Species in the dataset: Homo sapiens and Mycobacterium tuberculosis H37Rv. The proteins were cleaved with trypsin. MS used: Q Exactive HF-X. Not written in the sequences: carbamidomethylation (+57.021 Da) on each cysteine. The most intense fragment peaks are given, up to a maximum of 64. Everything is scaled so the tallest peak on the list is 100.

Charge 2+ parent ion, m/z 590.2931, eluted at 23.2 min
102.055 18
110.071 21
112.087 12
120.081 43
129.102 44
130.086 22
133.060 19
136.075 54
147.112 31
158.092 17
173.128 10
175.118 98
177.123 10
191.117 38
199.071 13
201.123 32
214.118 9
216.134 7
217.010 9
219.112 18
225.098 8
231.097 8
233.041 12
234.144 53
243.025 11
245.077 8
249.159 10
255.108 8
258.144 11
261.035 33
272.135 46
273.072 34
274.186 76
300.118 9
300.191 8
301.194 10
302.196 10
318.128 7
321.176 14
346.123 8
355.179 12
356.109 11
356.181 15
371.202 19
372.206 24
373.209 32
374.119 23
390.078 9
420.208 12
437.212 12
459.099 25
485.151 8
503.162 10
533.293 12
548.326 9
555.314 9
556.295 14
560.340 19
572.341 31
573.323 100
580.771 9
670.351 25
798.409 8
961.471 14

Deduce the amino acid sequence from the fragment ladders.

Precursor neutral mass is 1178.572 Da (m/z 590.2931, charge state 2+).

y ladder from the C-terminus, baseline water + proton = 19.018:
y1 147.112: +128.094 = K
y2 234.144: +87.032 = S
y? 420.208: +186.064 = a gap (could be W, or A + D, or E + G, in either order)
y? 533.293: +113.085 = L/I
y? 670.351: +137.058 = H
y? 798.409: +128.058 = Q
y? 961.471: +163.062 = Y
Beyond the last y ion, up to the whole peptide (MH+): 218.11 = a gap (could be A + F, in either order)

Combined: <gap 218.11>YQHL<gap 186.064>SK. These steps give only the mass of each gap. Read L as L or I.

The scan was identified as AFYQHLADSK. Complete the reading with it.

- AF: calculated 218.106, observed 218.11
- AD: calculated 186.064, observed 186.064
The peptide's calculated mass is 1178.572 Da.

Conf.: firm, 99%
Interpreted peaks: {"imm H": 110.07, "imm F": 120.08, "y1-H2O": 129.10, "y1-NH3": 130.09, "imm Y": 136.08, "y1": 147.11, "a2": 191.12, "y2-H2O": 216.13, "b2": 219.11, "y2": 234.14, "y5-H2O^2": 258.14, "y4": 420.21, "internal HLAD": 437.21, "y5": 533.29, "y6": 670.35, "y7": 798.41, "y8": 961.47}